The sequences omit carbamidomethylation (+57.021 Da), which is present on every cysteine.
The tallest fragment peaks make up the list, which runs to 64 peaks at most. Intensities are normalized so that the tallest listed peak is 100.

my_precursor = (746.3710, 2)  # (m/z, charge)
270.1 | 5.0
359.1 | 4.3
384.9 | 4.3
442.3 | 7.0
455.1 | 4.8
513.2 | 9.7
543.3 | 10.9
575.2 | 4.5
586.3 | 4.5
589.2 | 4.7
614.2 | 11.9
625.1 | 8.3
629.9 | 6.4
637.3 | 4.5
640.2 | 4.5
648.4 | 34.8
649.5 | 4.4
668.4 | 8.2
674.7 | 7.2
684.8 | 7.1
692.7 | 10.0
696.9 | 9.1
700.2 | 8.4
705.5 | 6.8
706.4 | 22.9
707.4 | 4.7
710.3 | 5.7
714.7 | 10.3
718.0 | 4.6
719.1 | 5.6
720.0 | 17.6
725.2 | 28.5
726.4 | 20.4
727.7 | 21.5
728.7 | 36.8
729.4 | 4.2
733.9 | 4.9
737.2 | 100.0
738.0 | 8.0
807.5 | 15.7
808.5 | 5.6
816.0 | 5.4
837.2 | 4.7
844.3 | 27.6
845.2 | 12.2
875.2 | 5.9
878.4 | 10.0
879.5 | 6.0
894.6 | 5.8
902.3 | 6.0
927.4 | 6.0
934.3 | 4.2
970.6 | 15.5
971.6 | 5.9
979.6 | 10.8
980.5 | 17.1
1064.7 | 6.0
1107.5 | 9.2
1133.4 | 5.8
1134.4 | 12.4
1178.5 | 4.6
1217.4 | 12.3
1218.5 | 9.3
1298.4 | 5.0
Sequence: (+42.01)-AEAAGATETPYIQK
Conf.: 99%
Mods: acetylation on the N-terminus
Molecular formula: C65H102N16O24
Matched intensity: 41%
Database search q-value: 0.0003
From protein: Uncharacterized protein (KP509_16G051400, A0A8T2T0A1)
Fragment annotation: 513.2 (b6), 586.3 (a7), 614.2 (b7), 648.4 (y5), 649.5 (y5 isotope), 725.2 (b8-18), 737.2 (p-18^2), 844.3 (b9), 845.2 (b9 isotope), 878.4 (y7), 879.5 (y7 isotope), 979.6 (y8), 1107.5 (y10), 1178.5 (y11), 1217.4 (b12), 1218.5 (b12 isotope)

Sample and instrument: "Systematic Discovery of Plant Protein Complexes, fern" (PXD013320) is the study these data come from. The specimen is from Ceratopteris richardii. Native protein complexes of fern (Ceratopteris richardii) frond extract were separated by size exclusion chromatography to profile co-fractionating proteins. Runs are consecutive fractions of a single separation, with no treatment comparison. Sample details: run type: fraction series; material: frond extract; extract: native extract, size exclusion chromatography. The peptides come from proteins digested with trypsin. The experiment used Orbitrap Fusion as its mass spectrometer. Fragment tolerance: 0.5 m/z.